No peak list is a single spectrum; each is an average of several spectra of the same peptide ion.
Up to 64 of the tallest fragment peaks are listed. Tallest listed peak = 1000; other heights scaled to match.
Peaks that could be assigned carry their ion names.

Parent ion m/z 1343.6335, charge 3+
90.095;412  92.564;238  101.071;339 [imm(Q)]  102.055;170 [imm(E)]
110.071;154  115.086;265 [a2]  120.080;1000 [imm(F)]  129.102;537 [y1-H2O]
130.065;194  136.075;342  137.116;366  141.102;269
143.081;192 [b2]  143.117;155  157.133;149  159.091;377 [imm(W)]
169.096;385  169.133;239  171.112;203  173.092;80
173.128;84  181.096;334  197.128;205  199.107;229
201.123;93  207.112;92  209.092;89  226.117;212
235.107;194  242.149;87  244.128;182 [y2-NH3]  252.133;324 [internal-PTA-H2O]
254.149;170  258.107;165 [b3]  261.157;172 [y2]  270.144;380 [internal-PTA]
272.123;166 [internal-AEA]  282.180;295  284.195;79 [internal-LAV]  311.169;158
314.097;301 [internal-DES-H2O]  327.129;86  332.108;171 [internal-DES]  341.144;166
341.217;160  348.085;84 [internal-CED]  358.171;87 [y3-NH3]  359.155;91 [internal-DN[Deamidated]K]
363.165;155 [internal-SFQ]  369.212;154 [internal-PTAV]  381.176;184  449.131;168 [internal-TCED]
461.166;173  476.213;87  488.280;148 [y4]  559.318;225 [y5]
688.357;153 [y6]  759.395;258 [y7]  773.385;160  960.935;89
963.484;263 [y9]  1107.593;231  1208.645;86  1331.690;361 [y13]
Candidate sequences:
  AADN[Deamidated]KKPVN[Deamidated]SWTCEDFLAVDESFQPTAVGFAEALNNK | 85%
Molecular formula: C178H266N44O61S | Calculated monoisotopic mass: 4027.8786 Da | Cleavages seen: 9 of 36 | Protein: Acid stress chaperone HdeA (hdeA, P0AES9) | Organism: Escherichia coli | Residues whose order the peaks leave open: N4-Q24, P25-V28, G29-F30, L34-N35, N36-K37

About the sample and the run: The sample originates from Escherichia coli. Dissociation method: HCD.